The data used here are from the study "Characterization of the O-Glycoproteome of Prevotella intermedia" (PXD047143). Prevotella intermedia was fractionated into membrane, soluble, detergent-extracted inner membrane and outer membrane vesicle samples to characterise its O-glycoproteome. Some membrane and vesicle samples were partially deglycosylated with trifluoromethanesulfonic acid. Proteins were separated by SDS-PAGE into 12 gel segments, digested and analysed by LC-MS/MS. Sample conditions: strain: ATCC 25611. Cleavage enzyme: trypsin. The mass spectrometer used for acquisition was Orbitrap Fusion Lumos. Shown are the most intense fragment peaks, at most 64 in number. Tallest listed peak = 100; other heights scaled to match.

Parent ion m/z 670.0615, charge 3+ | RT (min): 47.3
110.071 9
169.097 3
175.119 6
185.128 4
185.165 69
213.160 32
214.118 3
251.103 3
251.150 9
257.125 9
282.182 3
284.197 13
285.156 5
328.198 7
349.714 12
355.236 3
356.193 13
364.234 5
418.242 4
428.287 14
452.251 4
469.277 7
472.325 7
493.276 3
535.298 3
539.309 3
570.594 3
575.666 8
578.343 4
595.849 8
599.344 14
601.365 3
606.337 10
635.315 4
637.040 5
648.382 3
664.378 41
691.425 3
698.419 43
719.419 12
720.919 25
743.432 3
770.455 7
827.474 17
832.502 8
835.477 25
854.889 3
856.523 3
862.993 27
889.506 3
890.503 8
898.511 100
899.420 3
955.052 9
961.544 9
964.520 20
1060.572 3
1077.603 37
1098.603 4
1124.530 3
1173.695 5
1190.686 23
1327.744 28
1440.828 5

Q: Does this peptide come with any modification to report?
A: No, none to report.

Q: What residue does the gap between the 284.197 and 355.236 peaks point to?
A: Taking the difference yields 71.039, in agreement with alanine (A), residue mass 71.037.

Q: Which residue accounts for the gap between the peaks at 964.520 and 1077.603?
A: The residue matching the gap of 113.083 is leucine or isoleucine (L/I), residue mass 113.084.

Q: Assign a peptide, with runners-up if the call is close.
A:
1. VIAANVIHLLEHPEIALR, probability 0.99

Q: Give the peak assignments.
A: 175.119 y1+ | 472.325 y4+ | 601.365 y5+ | 698.419 y6+ | 349.714 y6++ | 835.477 y7+ | 418.242 y7++ | 964.520 y8+ | 1077.603 y9+ | 539.309 y9++ | 1190.686 y10+ | 595.849 y10++ | 1327.744 y11+ | 664.378 y11++ | 1440.828 y12+ | 720.919 y12++ | 770.455 y13++ | 827.474 y14++ | 862.993 y15++ | 575.666 y15+++ | 898.511 y16++ | 599.344 y16+++ | 955.052 y17++ | 637.040 y17+++ | 213.160 b2+ | 284.197 b3+ | 355.236 b4+ | 469.277 b5+ | 1173.695 b11+ | 1060.572 y9-NH3+ | 889.506 y16-H2O++ | 452.251 b5-NH3+ | 578.343 b11-H2O++ | 185.165 a2+ | 185.128 internal-IA | 214.118 internal-NV | 251.150 internal-IH | 257.125 internal-AAN | 285.156 internal-ANV | 356.193 internal-AANV | 364.234 internal-IHL | 493.276 internal-HLLE | 110.071 immonium H